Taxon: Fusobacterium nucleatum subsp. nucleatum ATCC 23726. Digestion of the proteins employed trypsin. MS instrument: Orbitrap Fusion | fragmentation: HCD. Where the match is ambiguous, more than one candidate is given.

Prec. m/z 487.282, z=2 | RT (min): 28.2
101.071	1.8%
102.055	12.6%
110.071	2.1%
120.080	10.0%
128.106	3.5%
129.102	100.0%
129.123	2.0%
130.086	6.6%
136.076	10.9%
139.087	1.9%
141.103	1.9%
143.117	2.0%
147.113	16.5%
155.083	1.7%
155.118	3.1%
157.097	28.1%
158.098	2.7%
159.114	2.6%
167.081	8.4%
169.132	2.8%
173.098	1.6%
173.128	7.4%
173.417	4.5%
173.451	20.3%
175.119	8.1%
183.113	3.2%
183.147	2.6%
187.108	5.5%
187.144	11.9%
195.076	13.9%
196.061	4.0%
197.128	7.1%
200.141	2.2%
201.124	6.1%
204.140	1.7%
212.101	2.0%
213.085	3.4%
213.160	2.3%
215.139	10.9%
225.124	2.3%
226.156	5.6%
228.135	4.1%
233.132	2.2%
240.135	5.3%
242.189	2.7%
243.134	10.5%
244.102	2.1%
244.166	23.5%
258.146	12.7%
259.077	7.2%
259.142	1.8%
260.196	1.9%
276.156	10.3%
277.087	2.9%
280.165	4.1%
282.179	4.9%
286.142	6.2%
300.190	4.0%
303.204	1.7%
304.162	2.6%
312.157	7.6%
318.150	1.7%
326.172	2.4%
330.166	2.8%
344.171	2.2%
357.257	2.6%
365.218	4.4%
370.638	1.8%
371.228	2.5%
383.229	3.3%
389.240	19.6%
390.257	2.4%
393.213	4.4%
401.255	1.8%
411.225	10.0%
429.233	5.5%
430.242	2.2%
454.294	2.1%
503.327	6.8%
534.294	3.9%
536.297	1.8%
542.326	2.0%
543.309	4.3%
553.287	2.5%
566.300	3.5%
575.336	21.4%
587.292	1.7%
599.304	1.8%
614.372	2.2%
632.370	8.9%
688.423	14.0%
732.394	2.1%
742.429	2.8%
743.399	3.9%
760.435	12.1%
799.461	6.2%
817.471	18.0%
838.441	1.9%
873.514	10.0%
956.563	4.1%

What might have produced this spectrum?
GVELSVLEK
Est. probability: 0.99
Alternative assignments: none found

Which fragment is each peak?
imm. E = 102.055, a2 = 129.102, y1-17 = 130.086, b2-18 = 139.087, y1 = 147.113, b2 = 157.097, a3 = 258.146, y2 = 276.156, internal LSV-18 = 282.179, b3 = 286.142, internal LSV = 300.190, internal ELS-18 = 312.157, internal ELS = 330.166, y3-18 = 371.228, y3 = 389.240, internal VELS = 429.233, y5 = 575.336, y6 = 688.423, y7-18 = 799.461, y7 = 817.471

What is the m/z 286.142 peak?
You are looking at b3 at m/z 286.142, which corresponds to the first 3 residues (GVE), charge 1+.

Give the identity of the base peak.
The peak at m/z 129.102 is assigned to a2, which represents the first 2 residues (GV), charge 1+, minus CO.